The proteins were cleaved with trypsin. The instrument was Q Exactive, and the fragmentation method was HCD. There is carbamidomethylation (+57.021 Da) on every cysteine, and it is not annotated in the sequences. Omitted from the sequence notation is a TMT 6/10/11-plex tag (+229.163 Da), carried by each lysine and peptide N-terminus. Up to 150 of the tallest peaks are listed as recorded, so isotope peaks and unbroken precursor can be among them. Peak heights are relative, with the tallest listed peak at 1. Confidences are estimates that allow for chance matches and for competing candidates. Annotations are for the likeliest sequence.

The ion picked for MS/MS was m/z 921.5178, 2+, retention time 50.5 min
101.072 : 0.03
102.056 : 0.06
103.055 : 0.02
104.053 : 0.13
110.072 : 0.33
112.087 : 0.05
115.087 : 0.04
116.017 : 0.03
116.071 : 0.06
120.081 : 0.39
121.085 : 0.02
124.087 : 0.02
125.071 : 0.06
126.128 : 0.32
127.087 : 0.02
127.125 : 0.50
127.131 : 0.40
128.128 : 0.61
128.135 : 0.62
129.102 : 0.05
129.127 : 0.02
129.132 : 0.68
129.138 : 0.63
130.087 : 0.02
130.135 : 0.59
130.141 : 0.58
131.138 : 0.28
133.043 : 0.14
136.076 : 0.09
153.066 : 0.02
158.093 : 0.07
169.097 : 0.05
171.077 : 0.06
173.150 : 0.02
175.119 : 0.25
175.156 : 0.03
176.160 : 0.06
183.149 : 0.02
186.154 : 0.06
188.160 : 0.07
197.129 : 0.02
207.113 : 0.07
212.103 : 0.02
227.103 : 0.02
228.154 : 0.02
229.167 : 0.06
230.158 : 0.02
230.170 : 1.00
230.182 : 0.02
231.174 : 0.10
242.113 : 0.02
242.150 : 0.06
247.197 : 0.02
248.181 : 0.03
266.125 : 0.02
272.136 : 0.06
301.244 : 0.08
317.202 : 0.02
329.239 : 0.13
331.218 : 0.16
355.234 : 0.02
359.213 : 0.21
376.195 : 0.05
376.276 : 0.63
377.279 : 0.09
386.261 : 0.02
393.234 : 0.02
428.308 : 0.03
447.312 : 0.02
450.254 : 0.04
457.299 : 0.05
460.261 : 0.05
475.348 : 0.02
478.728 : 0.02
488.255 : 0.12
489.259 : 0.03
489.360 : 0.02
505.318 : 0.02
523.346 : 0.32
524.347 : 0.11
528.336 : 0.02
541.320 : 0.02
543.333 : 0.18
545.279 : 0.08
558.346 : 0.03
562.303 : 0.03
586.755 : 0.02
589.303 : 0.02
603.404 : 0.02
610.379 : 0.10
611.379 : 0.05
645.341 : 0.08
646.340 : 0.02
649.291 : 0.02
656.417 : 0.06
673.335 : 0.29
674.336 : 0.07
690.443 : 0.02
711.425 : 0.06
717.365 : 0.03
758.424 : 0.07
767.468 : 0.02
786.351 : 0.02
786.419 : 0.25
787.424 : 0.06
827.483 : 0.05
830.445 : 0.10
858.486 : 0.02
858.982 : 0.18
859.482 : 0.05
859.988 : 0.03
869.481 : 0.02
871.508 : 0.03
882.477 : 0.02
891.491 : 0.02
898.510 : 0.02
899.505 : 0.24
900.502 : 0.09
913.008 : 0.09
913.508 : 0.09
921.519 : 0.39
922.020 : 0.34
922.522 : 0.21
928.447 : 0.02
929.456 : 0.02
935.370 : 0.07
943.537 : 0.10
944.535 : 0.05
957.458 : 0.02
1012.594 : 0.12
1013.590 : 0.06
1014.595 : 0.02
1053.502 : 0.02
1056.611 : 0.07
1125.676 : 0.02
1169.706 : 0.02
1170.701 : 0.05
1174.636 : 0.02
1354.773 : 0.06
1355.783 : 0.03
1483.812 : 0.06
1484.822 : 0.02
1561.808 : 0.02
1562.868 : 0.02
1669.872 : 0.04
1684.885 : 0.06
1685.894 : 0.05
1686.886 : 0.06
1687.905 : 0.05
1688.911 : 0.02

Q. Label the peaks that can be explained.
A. 230.170 tag ion, 129.132 reporter, 129.138 reporter, 128.135 reporter, 128.128 reporter, 130.135 reporter, 130.141 reporter, 127.125 reporter, 127.131 reporter, 921.519 precursor++, 922.020 precursor++ iso1, 126.128 reporter, 673.335 b4, 131.138 reporter, 786.419 b5, 175.119 y1, 899.505 b6, 359.213 b1, 922.522 precursor++ iso2, 331.218 a1, 1012.594 b7, 488.255 b2, 231.174 tag ion iso1, 943.537 y8, 830.445 y7, 913.008 precursor-NH3++, 900.502 b6 iso1, 913.508 precursor-NH3++ iso1, 645.341 a4, 545.279 b3, 158.093 y1-NH3, 1056.611 y9, 674.336 b4 iso1, 758.424 a5, 1013.590 b7 iso1, 102.056 E immonium, 1483.812 y13, 787.424 b5 iso1, 1354.773 y12, 272.136 y2-NH3, 944.535 y8 iso1, 460.261 a2, 376.195 y3, 112.087 R-NH3 immonium, 871.508 a6, 717.365 y6, 101.072 Q immonium, 489.259 b2 iso1, 1355.783 y12 iso1, 1125.676 b8, 1484.822 y13 iso1, 589.303 y5, 1169.706 y10, 1014.595 b7 iso2, 355.234 QLI internal, 882.477 b6-NH3, 129.127 reporter, 646.340 a4 iso1

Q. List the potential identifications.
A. EEGQLILLQNVSNR - confident, 99%

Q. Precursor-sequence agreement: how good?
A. 0.0 ppm, based on a calculated m/z of 921.5178.

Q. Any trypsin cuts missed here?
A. Missed cleavages: none.